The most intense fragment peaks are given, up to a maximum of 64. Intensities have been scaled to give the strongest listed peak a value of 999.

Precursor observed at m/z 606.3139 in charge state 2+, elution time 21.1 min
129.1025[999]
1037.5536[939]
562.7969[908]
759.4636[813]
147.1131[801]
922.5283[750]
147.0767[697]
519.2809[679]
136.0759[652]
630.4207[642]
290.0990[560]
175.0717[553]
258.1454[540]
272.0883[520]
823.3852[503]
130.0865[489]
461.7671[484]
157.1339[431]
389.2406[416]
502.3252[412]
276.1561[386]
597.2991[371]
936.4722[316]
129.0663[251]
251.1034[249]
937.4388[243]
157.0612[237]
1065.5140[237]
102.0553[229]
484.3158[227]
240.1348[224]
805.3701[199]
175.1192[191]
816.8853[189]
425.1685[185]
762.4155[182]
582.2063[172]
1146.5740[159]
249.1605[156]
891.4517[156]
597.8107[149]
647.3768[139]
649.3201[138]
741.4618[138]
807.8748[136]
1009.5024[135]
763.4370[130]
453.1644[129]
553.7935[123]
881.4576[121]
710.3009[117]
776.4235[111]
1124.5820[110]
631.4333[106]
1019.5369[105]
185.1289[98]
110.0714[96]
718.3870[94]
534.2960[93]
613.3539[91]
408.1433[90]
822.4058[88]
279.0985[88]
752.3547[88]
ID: SSDYEKLLEK (confidence 50%) or SSDYEKILEK (confidence 50%)
Observed mass: 1210.613 Da
Peak assignments, taking the likeliest candidate:
y1-H2O	129.10
y8	1037.55
y9^2	562.80
y6	759.46
y1	147.11
y7	922.53
a2	147.08
y8^2	519.28
imm. Y	136.08
y5	630.42
b3	290.10
b2	175.07
y2-H2O	258.15
b3-H2O	272.09
b7	823.39
y1-NH3	130.09
y7^2	461.77
y3	389.24
y4	502.33
y2	276.16
b8	936.47
int DY-CO	251.10
b2-H2O	157.06
b9	1065.51
imm. E	102.06
y4-H2O	484.32
b7-H2O	805.37
a4	425.17
b5	582.21
b4	453.16
y9-H2O^2	553.79
b6	710.30
y9	1124.58
y8-H2O	1019.54
int YEKL	534.30
int DYE	408.14
int DY	279.10

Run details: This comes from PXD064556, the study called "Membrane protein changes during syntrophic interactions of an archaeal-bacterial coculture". Organisms in this study: Nitratidesulfovibrio vulgaris str. Hildenborough and Methanococcus maripaludis S2. Experimental condition: treatment: monoculture; material: whole cells; medium: CCMA medium, anaerobic, 37 °C; time: stationary phase. Cleavage enzyme: trypsin. Spectra were acquired by HCD fragmentation; the instrument was Orbitrap Exploris 480.